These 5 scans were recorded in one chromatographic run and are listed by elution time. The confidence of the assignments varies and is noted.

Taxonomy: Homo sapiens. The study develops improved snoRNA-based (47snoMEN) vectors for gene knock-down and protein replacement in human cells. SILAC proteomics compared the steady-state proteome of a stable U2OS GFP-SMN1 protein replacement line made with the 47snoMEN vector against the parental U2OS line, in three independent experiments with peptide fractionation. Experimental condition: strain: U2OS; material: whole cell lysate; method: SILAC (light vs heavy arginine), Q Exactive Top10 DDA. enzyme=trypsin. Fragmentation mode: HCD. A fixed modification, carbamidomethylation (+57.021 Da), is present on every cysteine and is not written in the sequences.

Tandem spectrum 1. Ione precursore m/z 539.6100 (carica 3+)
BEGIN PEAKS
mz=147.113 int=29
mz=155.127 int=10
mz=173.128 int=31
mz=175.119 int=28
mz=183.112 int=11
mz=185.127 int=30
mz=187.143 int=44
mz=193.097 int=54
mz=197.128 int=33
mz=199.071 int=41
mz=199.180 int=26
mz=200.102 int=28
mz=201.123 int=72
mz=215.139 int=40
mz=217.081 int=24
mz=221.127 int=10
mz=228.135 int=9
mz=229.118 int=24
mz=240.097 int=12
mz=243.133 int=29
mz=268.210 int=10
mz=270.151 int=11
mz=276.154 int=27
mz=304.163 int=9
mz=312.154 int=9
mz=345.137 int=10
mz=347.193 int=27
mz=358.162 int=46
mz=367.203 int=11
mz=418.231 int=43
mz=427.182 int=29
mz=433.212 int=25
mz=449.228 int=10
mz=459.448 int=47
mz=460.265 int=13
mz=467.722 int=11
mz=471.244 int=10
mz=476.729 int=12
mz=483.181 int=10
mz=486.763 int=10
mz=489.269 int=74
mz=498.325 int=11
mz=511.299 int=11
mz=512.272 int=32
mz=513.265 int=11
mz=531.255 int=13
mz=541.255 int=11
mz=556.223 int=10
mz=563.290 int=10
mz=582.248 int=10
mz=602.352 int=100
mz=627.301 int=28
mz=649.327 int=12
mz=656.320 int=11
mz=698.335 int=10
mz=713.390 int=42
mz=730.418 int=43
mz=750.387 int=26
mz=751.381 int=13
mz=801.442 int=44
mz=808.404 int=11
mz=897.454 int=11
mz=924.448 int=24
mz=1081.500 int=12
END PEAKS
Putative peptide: IEDLSQEAQLAAAEK selected as M+1 - 0.90
Annotated peaks: [(147.113, "y1+"), (215.139, "a2+"), (243.133, "b2+"), (276.154, "y2+"), (347.193, "y3+"), (358.162, "b3+"), (418.231, "y4+"), (471.244, "b4+"), (489.269, "y5+"), (602.352, "y6+"), (713.390, "y7-NH3+"), (730.418, "y7+"), (801.442, "y8+")]

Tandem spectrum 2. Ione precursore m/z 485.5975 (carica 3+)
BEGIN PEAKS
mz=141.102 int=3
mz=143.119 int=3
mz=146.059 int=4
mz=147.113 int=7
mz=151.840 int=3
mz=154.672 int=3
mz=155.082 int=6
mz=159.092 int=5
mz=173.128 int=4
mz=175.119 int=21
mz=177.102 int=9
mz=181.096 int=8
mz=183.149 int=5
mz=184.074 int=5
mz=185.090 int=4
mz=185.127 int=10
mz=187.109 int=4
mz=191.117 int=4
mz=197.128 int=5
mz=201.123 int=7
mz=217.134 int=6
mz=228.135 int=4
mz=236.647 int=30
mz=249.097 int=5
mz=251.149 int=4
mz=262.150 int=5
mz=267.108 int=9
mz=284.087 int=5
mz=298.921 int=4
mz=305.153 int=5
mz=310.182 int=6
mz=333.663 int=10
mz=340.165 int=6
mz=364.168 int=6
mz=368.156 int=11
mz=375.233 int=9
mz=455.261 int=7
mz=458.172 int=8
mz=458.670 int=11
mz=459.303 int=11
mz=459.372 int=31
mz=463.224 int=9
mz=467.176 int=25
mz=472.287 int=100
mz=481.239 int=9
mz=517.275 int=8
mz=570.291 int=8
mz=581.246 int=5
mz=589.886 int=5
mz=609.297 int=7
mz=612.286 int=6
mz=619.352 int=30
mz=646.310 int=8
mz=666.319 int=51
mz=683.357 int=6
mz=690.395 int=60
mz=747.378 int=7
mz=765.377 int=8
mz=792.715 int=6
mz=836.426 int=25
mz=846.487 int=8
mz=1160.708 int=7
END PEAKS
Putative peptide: HQ[+0.9840]TLQGVAFPISR - 0.99
Annotated peaks: [(173.128, "IS-CO internal"), (175.119, "y1+"), (201.123, "IS internal"), (228.135, "y4-NH3++"), (236.647, "y4++"), (249.097, "b2-H2O+"), (262.150, "y2+"), (267.108, "b2+"), (305.153, "b5++"), (310.182, "y5++"), (333.663, "b6++"), (340.165, "a3+"), (368.156, "b3+"), (375.233, "y3+"), (455.261, "y4-NH3+"), (463.224, "b4-H2O+"), (472.287, "y4+"), (481.239, "b4+"), (609.297, "b5+"), (619.352, "y5+"), (666.319, "b6+"), (690.395, "y6+"), (747.378, "b7-H2O+"), (836.426, "b8+"), (846.487, "y8+")]

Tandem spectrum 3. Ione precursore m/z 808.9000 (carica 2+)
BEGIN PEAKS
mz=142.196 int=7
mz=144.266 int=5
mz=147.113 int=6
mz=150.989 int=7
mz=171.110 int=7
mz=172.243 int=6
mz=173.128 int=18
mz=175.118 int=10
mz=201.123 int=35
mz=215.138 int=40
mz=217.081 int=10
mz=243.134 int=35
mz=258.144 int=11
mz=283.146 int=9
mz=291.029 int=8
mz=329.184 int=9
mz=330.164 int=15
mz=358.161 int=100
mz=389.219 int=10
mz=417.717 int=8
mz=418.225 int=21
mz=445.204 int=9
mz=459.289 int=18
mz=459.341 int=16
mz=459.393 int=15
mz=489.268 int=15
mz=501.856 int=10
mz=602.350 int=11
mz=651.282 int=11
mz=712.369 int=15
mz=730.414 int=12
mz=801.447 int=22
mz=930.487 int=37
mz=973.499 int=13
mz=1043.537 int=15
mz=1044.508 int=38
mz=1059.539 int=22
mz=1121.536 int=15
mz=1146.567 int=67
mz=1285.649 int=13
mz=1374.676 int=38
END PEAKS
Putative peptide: IEDLSQ[+0.9840]EAQLAAAEK - 0.90
Annotated peaks: [(147.113, "y1+"), (173.128, "LS-CO internal"), (201.123, "LS internal"), (215.138, "a2+"), (217.081, "SQ[+0.9840] internal"), (243.134, "b2+"), (258.144, "y2-H2O+"), (329.184, "y3-H2O+"), (330.164, "a3+"), (358.161, "b3+"), (418.225, "y4+"), (489.268, "y5+"), (602.350, "y6+"), (730.414, "y7+"), (801.447, "y8+"), (930.487, "y9+"), (1059.539, "y10+"), (1146.567, "y11+"), (1374.676, "y13+")]

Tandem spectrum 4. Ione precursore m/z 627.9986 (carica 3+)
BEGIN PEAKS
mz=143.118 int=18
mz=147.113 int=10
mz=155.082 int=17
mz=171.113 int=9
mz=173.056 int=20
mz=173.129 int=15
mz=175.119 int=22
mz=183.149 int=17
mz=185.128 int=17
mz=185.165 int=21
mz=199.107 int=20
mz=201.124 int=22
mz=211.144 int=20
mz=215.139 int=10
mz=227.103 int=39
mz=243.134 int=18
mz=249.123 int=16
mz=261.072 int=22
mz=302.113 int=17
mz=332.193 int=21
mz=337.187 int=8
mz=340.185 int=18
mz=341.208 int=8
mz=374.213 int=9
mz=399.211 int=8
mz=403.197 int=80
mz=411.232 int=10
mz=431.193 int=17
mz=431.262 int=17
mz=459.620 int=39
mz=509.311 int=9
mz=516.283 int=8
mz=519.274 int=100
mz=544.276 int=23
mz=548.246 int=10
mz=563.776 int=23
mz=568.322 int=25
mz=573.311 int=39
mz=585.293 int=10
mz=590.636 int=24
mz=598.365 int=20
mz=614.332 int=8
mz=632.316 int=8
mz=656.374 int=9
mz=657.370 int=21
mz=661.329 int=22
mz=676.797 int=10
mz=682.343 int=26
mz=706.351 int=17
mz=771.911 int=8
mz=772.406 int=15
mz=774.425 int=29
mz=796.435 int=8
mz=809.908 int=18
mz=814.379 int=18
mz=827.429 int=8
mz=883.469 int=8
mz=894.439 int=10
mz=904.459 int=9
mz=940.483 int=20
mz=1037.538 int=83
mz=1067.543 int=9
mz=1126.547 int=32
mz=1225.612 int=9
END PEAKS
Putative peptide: LPQ[+0.9840]FGISTPGSDLHVNAK - 0.50 or LPQFGISTPGSDLHVNAK selected as M+1 - 0.40
The 1 Da shift has two readings: isotope or deamidation.
Annotated peaks for the first candidate: [(147.113, "y1+"), (183.149, "a2+"), (201.124, "y2-NH3+"), (211.144, "b2+"), (332.193, "y3+"), (340.185, "b3+"), (341.208, "y6++"), (431.193, "PQ[+0.9840]FG internal"), (431.262, "y4+"), (516.283, "a5+"), (519.274, "y10++"), (544.276, "b5+"), (568.322, "y5+"), (657.370, "b6+"), (661.329, "y13-NH3++"), (771.911, "y15++"), (772.406, "y15++ isotope"), (796.435, "y7+"), (827.429, "b8-H2O+"), (883.469, "y8+"), (940.483, "y9+"), (1037.538, "y10+"), (1225.612, "y12+")]

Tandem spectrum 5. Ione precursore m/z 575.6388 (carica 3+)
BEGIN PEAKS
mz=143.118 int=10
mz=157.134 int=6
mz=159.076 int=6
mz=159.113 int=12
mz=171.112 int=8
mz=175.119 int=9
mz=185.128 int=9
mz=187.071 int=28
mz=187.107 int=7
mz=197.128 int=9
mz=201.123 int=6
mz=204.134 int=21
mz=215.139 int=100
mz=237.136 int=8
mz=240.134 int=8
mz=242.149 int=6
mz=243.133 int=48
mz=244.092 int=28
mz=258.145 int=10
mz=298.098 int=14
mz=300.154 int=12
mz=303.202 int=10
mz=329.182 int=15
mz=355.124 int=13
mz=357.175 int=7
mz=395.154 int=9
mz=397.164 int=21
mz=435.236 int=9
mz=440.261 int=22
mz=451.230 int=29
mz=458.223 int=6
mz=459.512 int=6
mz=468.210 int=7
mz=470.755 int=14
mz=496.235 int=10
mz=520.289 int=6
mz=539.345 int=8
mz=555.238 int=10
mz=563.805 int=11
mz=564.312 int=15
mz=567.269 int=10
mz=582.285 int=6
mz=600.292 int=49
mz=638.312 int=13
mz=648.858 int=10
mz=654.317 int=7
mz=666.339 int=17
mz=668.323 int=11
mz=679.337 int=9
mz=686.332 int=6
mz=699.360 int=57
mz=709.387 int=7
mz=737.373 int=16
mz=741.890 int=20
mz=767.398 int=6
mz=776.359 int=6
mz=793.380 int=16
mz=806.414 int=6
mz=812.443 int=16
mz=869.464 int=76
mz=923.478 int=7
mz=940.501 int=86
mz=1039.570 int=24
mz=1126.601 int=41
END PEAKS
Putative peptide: LQ[+0.9840]GEGLSVAGIVCHVGK - 0.99
Annotated peaks: [(143.118, "GL-CO internal"), (159.076, "Q[+0.9840]G-CO internal"), (171.112, "GL internal"), (187.071, "Q[+0.9840]G internal"), (187.107, "y2-NH3+"), (201.123, "LS internal"), (204.134, "y2+"), (215.139, "a2+"), (237.136, "HV internal"), (240.134, "GLS-H2O internal"), (242.149, "AGI internal"), (243.133, "b2+"), (244.092, "GEG internal"), (258.145, "GLS internal"), (298.098, "CH internal"), (300.154, "b3+"), (303.202, "y3+"), (357.175, "GEGL internal"), (397.164, "VCH internal"), (435.236, "y8++"), (440.261, "y4+"), (468.210, "b5-H2O+"), (470.755, "y9++"), (496.235, "VCHV internal"), (520.289, "y10++"), (563.805, "y11++"), (600.292, "y5+"), (648.858, "y13++"), (668.323, "b7-H2O+"), (686.332, "b7+"), (699.360, "y6+"), (741.890, "y15++"), (767.398, "b8-H2O+"), (806.414, "y16++"), (812.443, "y7+"), (869.464, "y8+"), (923.478, "y9-NH3+"), (940.501, "y9+"), (1039.570, "y10+"), (1126.601, "y11+")]